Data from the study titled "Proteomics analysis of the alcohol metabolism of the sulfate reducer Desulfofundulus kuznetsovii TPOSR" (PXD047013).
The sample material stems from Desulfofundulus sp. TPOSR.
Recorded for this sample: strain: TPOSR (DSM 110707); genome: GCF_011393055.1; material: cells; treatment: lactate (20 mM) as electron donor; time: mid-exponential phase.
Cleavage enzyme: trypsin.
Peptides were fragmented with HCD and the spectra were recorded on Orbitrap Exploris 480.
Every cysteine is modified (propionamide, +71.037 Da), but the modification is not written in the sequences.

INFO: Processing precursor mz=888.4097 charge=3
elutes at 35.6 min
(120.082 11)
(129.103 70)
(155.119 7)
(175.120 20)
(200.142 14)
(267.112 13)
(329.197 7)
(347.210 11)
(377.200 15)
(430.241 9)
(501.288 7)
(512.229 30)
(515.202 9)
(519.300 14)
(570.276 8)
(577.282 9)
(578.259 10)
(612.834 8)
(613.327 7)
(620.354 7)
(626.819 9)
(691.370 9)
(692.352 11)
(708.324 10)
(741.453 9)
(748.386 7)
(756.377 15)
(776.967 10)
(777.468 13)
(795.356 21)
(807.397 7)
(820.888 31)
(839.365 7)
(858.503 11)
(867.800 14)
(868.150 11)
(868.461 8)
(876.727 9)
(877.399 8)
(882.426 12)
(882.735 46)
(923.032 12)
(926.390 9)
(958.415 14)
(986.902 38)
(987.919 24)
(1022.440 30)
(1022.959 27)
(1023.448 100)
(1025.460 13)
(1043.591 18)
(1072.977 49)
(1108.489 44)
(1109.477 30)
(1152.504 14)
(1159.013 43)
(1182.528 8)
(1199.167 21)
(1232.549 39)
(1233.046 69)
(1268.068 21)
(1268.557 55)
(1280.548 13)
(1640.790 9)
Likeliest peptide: none found